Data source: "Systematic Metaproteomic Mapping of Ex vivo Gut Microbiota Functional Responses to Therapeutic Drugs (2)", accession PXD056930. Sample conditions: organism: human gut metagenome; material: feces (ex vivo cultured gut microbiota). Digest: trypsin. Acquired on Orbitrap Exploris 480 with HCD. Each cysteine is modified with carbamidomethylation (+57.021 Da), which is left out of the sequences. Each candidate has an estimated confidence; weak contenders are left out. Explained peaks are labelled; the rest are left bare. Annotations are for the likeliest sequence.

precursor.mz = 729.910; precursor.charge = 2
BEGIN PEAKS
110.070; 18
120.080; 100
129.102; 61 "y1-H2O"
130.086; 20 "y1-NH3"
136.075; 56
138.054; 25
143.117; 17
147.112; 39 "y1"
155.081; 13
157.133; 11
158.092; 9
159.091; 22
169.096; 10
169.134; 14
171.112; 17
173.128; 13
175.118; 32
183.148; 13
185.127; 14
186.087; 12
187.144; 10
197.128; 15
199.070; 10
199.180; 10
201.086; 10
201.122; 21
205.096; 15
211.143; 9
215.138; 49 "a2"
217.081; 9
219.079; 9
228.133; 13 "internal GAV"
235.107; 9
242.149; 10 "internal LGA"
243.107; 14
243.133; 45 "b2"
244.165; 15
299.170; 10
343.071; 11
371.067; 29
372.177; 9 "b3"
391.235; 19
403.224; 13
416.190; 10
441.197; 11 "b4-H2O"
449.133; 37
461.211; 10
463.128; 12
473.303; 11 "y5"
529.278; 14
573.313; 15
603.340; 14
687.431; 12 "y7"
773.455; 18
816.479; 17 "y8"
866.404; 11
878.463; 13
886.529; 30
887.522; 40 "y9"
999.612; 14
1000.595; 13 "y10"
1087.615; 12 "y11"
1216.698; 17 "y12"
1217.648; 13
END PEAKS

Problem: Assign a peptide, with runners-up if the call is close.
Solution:
1) LEESLAETLGAVVK (near certain, 99%)